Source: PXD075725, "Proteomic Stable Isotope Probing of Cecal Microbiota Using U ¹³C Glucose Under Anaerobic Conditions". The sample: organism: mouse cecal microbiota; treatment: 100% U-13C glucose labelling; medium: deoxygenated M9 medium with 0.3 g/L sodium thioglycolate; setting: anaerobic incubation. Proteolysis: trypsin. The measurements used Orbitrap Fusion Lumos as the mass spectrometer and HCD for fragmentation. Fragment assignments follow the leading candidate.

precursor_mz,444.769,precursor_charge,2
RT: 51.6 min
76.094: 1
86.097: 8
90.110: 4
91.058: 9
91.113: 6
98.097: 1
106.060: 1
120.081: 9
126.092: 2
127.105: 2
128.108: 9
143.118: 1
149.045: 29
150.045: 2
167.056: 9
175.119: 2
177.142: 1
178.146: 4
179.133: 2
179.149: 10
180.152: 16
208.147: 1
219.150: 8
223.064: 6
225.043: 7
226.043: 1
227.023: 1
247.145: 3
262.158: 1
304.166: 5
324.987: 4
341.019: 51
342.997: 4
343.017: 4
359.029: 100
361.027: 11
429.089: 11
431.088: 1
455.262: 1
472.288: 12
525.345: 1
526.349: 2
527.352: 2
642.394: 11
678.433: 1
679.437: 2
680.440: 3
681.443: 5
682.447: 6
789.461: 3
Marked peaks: [(175.119, "y1 +R"), (472.288, "y4 +PSL"), (642.394, "y6 +GI"), (789.461, "y7 +F"), (247.145, "b2 +VF"), (304.166, "b3 +G"), (455.262, "y4-NH3"), (219.150, "a2"), (86.097, "L/I immonium"), (120.081, "F immonium")]
Likeliest peptide: VFGIPSLR
Conf.: fairly confident
Lower-ranked matches: none in contention
Elemental formula: C42H69N11O10
Matched intensity: 16%
Cleavages seen: 5 of 7
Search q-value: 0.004
Order taken from the database: P5-L7